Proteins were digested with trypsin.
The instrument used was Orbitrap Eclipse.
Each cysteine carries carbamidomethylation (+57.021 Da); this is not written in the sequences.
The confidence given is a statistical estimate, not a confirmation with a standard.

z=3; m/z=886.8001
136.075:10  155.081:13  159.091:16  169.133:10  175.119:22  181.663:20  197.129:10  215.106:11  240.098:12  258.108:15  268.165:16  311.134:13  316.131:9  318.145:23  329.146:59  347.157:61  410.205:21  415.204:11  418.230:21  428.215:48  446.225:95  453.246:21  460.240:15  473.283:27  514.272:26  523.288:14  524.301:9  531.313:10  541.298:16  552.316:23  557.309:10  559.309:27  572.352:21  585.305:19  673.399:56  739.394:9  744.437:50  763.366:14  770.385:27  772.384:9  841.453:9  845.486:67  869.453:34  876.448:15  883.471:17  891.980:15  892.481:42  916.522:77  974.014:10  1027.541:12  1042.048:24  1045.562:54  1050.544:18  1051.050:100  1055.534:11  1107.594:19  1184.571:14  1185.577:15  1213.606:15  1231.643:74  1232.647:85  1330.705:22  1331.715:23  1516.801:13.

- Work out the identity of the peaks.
  175.119: y1+ | 473.283: y4+ | 572.352: y5+ | 673.399: y6+ | 744.437: y7+ | 845.486: y8+ | 916.522: y9+ | 1045.562: y10+ | 523.288: y10++ | 1231.643: y11+ | 1330.705: y12+ | 891.980: y17++ | 1050.544: y20++ | 347.157: b4+ | 446.225: b5+ | 559.309: b6+ | 876.448: b9+ | 883.471: y17-NH3++ | 258.108: b3-H2O+ | 329.146: b4-H2O+ | 428.215: b5-H2O+ | 541.298: b6-H2O+ | 418.230: a5+ | 531.313: a6+ | 155.081: internal PG | 169.133: internal PV-CO | 197.129: internal PV | 268.165: internal IPG | 316.131: internal WE | 318.145: internal PGY | 453.246: internal PVAGQ | 552.316: internal PVAGQV | 585.305: internal PGYPVA | 136.075: Imm-Y | 159.091: Imm-W | 1232.647: y11+ M+1 | 1331.715: y12+ M+1

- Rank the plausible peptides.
    SSTAVIPGYPVAGQVWEATATVNAIR, high, 99%